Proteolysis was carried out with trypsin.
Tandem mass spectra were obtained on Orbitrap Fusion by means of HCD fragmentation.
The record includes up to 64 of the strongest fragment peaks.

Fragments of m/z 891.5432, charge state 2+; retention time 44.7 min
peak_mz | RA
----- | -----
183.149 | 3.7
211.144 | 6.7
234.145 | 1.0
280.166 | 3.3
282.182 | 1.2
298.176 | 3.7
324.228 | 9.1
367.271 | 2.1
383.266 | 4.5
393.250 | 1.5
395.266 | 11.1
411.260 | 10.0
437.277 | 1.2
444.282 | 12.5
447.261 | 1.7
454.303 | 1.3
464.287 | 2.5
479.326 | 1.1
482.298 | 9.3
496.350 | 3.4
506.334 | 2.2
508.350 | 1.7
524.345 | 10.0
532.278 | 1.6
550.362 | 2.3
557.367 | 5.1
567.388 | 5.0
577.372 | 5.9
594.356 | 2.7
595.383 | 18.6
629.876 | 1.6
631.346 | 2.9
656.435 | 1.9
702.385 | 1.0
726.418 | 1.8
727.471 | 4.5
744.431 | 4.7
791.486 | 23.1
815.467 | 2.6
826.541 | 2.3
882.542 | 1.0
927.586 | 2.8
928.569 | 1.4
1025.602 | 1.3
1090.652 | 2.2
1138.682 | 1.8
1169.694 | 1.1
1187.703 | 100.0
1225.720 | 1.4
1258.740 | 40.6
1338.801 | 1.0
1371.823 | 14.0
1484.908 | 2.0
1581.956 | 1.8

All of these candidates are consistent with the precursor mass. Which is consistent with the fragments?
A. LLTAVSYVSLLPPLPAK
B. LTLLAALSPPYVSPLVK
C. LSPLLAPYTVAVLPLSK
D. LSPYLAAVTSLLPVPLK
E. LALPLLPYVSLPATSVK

C

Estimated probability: 0.99
Annotated peaks: 234.145 (y2); 444.282 (y4); 557.367 (y5); 656.435 (y6); 727.471 (y7); 826.541 (y8); 927.586 (y9); 1090.652 (y10); 1187.703 (y11); 594.356 (y11^2); 1258.740 (y12); 629.876 (y12^2); 1371.823 (y13); 1484.908 (y14); 1581.956 (y15); 791.486 (y15^2); 298.176 (b3); 411.260 (b4); 524.345 (b5); 595.383 (b6); 1225.720 (b12); 1338.801 (b13); 1169.694 (y11-H2O); 280.166 (b3-H2O); 393.250 (b4-H2O); 506.334 (b5-H2O); 577.372 (b6-H2O); 383.266 (a4); 496.350 (a5); 567.388 (a6); 882.542 (precursor-H2O^2); 183.149 (PL-CO internal); 211.144 (PL internal); 282.182 (LAP internal); 324.228 (PLL internal); 395.266 (PLLA internal); 532.278 (PYTVA internal); 631.346 (PYTVAV internal)